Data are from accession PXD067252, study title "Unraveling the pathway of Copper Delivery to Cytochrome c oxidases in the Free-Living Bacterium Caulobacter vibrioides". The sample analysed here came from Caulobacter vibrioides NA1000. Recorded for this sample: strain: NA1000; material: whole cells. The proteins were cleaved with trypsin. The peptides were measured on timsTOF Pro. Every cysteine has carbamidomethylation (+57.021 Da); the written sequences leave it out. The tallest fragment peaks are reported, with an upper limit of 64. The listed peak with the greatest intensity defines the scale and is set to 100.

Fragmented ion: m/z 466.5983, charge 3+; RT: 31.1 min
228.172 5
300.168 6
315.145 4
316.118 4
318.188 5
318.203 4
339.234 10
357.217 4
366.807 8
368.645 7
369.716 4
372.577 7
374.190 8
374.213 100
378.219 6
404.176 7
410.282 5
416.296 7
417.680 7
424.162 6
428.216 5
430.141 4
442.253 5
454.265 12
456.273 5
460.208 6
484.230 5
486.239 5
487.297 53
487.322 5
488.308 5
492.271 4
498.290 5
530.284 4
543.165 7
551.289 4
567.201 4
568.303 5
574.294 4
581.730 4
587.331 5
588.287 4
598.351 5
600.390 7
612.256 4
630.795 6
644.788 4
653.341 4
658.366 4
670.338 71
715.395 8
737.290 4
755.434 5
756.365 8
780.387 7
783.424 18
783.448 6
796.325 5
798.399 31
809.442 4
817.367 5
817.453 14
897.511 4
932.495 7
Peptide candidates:
1) GAPLKDTDILGAAR | 90%
Chemical formula: C60H104N18O20
Precursor mass error: +4.0 ppm
Explained intensity: 49%
Taxon: Caulobacter vibrioides
Precursor neutral mass: 1396.773 Da
Order not fixed by the main ion series: G1-L4, K5-D8, G11-R14
Annotation: y4+ = 374.213; y5+ = 487.297; y6+ = 600.390; y10++ = 530.284; b8+ = 798.399; y3-NH3+ = 300.168; b8-H2O+ = 780.387; b12-NH3++ = 568.303; int. PLKD = 454.265; int. PLKDTD = 670.338